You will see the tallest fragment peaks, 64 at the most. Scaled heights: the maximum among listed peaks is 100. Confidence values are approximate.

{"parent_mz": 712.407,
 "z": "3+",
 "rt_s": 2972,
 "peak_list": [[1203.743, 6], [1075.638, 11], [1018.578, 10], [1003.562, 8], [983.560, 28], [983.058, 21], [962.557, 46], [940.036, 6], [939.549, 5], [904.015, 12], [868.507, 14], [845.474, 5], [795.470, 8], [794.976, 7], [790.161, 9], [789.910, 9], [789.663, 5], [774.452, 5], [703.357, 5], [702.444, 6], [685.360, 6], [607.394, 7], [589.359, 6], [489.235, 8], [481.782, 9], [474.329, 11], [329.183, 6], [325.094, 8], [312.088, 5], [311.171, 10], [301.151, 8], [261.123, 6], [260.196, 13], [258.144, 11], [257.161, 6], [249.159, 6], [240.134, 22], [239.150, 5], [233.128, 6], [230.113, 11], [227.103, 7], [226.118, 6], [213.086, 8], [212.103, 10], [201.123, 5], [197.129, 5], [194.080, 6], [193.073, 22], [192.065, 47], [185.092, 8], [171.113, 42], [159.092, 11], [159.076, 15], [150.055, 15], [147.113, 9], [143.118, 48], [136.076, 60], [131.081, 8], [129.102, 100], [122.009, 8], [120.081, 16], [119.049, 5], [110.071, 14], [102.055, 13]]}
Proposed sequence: VASAAFGSLQKLPYIDTLLK
Conf.: firm
Calculated mass: 2134.2038 Da
Explained intensity: 69%
Bond coverage: 14 of 19
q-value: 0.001
Protein match: Cytochrome b-c1 complex subunit 2, mitochondrial (LOC103510564, A0A3Q0J125)
Observed mass: 2134.199 Da
Order not shown by the fragments: G7-Q10, P13-Y14, T17-L18
Peaks accounted for: 147.113 is y1 | 260.196 is y2 | 474.329 is y4 | 589.359 is y5 | 702.444 is y6 | 962.557 is y8 | 481.782 is y8^2+ | 1075.638 is y9 | 1203.743 is y10 | 794.976 is y14^2+ | 868.507 is y15^2+ | 904.015 is y16^2+ | 939.549 is y17^2+ | 983.058 is y18^2+ | 1018.578 is y19^2+ | 171.113 is b2 | 258.144 is b3 | 329.183 is b4 | 129.102 is y1-H2O | 240.134 is b3-H2O | 311.171 is b4-H2O | 143.118 is a2 | 131.081 is internal AS-CO | 159.076 is internal AS | 201.123 is internal SL | 212.103 is internal ASA-H2O | 230.113 is internal ASA | 233.128 is internal PY-CO | 257.161 is internal QK | 261.123 is internal PY | 301.151 is internal ASAA | 489.235 is internal PYID | 120.081 is imm(F) | 136.076 is imm(Y) | 983.560 is y18^2+ isotope

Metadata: Sample origin: Diaphorina citri. Keep in mind that nobody digested this sample with a protease before measuring it. MS used: Orbitrap Fusion Lumos.